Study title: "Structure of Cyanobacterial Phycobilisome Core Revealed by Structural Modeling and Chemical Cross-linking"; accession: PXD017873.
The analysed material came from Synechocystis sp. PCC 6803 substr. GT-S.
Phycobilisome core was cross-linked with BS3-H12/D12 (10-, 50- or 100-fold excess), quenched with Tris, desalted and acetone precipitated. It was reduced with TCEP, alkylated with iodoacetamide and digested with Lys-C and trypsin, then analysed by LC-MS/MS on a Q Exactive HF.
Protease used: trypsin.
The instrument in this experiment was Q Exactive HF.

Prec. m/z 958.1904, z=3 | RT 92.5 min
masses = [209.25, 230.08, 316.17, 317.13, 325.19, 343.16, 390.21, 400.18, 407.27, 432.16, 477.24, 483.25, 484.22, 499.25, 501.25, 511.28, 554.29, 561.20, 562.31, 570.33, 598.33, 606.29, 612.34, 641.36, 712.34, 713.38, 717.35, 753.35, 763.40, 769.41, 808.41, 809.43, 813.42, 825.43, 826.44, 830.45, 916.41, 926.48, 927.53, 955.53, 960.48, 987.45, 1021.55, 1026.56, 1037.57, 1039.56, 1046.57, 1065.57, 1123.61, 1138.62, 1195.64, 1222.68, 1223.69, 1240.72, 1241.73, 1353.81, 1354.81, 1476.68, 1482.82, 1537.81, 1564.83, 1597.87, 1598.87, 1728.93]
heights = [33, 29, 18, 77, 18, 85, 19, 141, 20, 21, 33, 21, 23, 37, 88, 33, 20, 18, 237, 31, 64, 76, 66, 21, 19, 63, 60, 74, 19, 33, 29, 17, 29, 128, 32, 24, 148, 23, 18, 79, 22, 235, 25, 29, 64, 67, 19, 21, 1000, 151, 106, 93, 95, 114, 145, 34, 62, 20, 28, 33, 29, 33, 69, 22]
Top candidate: IAMANPQVTLVGINDLVPASNLAYLFK - high
PTMs: none
Elemental formula: C132H214N32O37S
Theoretical neutral mass: 2871.5568 Da
Matched intensity: 59%
Bonds covered: 16 of 26
From protein: Glyceraldehyde-3-phosphate dehydrogenase 1 (gap1, P49433)
Protein positions: 19-45
Peak annotations: internal-ND 230.08; b_3 316.17; internal-MAN 317.13; internal-PQV 325.19; internal-IND 343.16; internal-GIND 400.18; y_3 407.27; b_5-17 484.22; b_5 501.25; internal-PASNLA 554.29; y_10^2+ 562.31; y_4 570.33; y_5 641.36; b_8-17 808.41; b_8 825.43; b_9 926.48; y_8 955.53; b_10-18 1021.55; y_9 1026.56; b_10 1039.56; y_10 1123.61; b_11 1138.62; b_12 1195.64; y_11 1222.68; y_11 isotope 1223.69; b_15 1537.81; y_14 1564.83